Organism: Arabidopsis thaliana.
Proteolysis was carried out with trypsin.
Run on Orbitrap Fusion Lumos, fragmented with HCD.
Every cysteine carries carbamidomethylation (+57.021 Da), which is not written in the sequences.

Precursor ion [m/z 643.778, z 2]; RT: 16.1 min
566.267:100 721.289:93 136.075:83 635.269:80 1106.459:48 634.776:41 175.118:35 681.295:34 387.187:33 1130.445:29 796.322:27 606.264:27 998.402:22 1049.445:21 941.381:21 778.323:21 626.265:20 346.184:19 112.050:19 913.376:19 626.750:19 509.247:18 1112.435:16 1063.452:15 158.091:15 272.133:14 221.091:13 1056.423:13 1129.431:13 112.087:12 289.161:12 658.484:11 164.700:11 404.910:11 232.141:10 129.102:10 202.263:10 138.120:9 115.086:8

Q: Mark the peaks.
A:
175.118,y1
232.141,y2
289.161,y3
346.184,y4
509.247,y5
566.267,y6
681.295,y7
796.322,y8
221.091,b2
606.264,b6
721.289,b7
941.381,b9
998.402,b10
1112.435,b12
158.091,y1-NH3
272.133,y3-NH3
1049.445,y11-NH3
1106.459,y12-NH3
913.376,a9
634.776,precursor-H2O 2+
635.269,precursor-NH3 2+
112.087,imm R-NH3
136.075,imm Y

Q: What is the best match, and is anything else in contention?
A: YGGGRDDGYGGGR
Confidence in the match: 0.99

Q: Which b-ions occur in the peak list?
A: b2, b6, b7, b9, b10 and b12.

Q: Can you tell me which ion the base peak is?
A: The ion y6 accounts for m/z 566.267: the last 6 residues (GYGGGR), charge 1+.

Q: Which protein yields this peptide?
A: DNA/RNA-binding protein Alba-like domain-containing protein (AXX17_At3g06940, A0A178V8F0), residues 299 to 311; number of other genes with the same peptide: 4.

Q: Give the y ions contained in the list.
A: y1, y2, y3, y4, y5, y6, y7 and y8.